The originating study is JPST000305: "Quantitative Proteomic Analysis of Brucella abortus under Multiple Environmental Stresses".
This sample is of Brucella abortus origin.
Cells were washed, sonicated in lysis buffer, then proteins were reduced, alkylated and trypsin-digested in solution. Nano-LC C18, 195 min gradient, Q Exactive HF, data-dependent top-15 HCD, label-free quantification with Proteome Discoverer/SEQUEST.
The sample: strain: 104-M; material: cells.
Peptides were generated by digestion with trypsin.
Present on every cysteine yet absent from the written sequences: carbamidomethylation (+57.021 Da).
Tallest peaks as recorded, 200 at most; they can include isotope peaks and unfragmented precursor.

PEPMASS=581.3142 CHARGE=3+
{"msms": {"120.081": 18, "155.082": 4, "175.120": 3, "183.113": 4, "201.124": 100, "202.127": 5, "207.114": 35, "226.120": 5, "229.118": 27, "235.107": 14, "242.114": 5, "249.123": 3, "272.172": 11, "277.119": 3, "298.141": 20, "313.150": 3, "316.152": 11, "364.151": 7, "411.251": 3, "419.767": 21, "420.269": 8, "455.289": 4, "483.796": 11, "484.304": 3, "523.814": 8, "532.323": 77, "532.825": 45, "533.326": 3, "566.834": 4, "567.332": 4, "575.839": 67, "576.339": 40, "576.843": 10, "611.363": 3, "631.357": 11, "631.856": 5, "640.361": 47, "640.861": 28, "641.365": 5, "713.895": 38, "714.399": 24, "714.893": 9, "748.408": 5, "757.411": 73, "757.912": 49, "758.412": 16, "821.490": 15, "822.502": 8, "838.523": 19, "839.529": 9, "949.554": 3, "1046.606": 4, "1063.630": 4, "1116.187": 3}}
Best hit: DLSFESPGAPLSLRPR - 99%
Molecular formula: C77H124N22O24
Monoisotopic mass: 1740.9159 Da
Precursor mass error: +2.8 ppm
Matched intensity: 96%
Cleavages seen: 10 of 15
From protein: Protein-export protein SecB (secB, P0C125)
Position in protein: 30-45
Species: Brucella abortus
Neutral mass: 1740.921 Da
Residues whose order the peaks leave open: D1-L2, P10-R14
Peak identities: 120.081 immonium F, 155.082 internal-PG, 175.120 y1+, 201.124 a2+, 202.127 a2+ isotope, 207.114 internal-SF-CO, 226.120 internal-PGA, 229.118 b2+, 235.107 internal-SF, 242.114 internal-SPG, 249.123 internal-FE-CO, 272.172 y2+, 277.119 internal-FE, 298.141 b3-H2O+, 313.150 internal-SPGA, 316.152 b3+, 364.151 internal-SFE, 411.251 y3-NH3+, 419.767 y7++, 420.269 y7++ isotope, 455.289 y8++, 483.796 y9++, 523.814 y10-NH3++, 532.323 y10++, 532.825 y10++ isotope, 533.326 y10++ 2nd isotope, 566.834 y11-H2O++, 567.332 y11-H2O++ isotope, 575.839 y11++, 576.339 y11++ isotope, 576.843 y11++ 2nd isotope, 611.363 y5-NH3+, 631.357 y12-H2O++, 631.856 y12-H2O++ isotope, 640.361 y12++, 640.861 y12++ isotope, 641.365 y12++ 2nd isotope, 713.895 y13++, 714.399 y13++ isotope, 748.408 y14-H2O++, 757.411 y14++, 757.912 y14++ isotope, 758.412 y14++ 2nd isotope, 838.523 y7+, 839.529 y7+ isotope, 949.554 y9-NH3+, 1046.606 y10-NH3+, 1063.630 y10+